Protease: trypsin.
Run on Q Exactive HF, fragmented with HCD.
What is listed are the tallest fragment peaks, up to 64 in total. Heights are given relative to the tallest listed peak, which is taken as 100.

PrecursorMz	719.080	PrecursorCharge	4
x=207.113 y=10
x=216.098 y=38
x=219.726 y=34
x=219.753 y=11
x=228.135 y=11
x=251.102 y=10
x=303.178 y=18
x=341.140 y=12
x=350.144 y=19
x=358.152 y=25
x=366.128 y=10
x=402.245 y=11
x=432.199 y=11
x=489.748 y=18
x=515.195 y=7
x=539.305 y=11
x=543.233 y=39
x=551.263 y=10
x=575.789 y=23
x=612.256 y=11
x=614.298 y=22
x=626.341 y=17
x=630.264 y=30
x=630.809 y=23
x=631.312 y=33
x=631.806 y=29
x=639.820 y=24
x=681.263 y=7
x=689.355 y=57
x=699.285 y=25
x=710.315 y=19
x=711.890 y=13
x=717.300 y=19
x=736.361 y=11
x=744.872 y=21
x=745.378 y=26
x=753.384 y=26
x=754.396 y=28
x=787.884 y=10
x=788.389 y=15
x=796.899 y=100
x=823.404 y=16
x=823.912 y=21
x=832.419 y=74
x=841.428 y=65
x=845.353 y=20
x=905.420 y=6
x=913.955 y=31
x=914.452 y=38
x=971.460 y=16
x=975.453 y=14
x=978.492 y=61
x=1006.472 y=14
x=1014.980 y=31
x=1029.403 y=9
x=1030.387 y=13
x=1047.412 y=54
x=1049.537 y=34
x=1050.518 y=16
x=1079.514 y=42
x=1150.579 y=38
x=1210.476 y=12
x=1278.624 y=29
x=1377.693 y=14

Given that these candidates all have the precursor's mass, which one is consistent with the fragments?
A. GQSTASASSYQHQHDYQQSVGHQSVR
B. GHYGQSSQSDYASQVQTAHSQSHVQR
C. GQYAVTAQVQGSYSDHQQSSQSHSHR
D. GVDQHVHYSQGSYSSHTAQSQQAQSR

Chosen: B (GHYGQSSQSDYASQVQTAHSQSHVQR).

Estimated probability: 0.99
Ions assigned: 216.098 internal QS; 228.135 internal QV; 303.178 y(2); 350.144 b(7)-H2O 2+; 358.152 b(3); 366.128 internal SDY; 402.245 y(3); 489.748 y(8) 2+; 539.305 y(4); 543.233 b(5); 575.789 y(10) 2+; 612.256 b(6)-H2O; 626.341 y(5); 630.264 b(6); 630.809 y(11)-H2O 2+; 631.312 y(11)-NH3 2+; 639.820 y(11) 2+; 689.355 y(12) 2+; 699.285 b(7)-H2O; 717.300 b(7); 744.872 y(13)-NH3 2+; 745.378 y(13)-NH3 2+ isotope; 753.384 y(13) 2+; 754.396 y(6); 787.884 y(14)-H2O 2+; 788.389 y(14)-NH3 2+; 796.899 y(14) 2+; 823.912 y(15)-NH3 2+; 832.419 y(15) 2+; 841.428 y(7); 845.353 b(8); 913.955 y(16) 2+; 914.452 y(16) 2+ isotope; 971.460 y(17) 2+; 978.492 y(8); 1006.472 y(18)-NH3 2+; 1014.980 y(18) 2+; 1029.403 b(10)-H2O; 1030.387 b(10)-NH3; 1047.412 b(10); 1049.537 y(9); 1150.579 y(10); 1210.476 b(11); 1278.624 y(11); 1377.693 y(12)